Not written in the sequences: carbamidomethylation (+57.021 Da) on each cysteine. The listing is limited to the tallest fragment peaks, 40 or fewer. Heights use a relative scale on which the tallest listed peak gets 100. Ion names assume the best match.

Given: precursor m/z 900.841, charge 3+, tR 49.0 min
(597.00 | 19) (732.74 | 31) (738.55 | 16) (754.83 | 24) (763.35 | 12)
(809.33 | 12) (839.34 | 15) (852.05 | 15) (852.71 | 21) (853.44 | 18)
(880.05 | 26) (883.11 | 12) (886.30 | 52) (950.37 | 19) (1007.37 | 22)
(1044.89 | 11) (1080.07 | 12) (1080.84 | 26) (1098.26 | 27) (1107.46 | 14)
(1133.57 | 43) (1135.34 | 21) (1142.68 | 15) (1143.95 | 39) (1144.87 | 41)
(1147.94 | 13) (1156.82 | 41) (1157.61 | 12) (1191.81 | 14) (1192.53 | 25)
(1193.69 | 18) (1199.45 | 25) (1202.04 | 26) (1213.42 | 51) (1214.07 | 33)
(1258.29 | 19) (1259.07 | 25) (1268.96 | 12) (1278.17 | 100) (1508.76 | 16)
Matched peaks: nothing assigned
Hits: no reliable match
Precursor neutral mass: 2699.501 Da

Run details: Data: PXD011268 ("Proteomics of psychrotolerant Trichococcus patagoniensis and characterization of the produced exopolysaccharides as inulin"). This sample is of Trichococcus patagoniensis origin. The study examines cold adaptation in the psychrotolerant bacterium Trichococcus patagoniensis, which grows best at 30 °C but can grow below 0 °C and produces exopolysaccharide in the cold. Proteomes of cells grown at 0 °C and 30 °C were compared in quadruplicate cultures. Each sample was split into 4 gel slices, and the exopolysaccharide was characterised. The peptides come from proteins digested with trypsin. Recorded with CID fragmentation (instrument: LTQ Orbitrap). Low-resolution MS/MS; allow 0.5 m/z on fragment masses.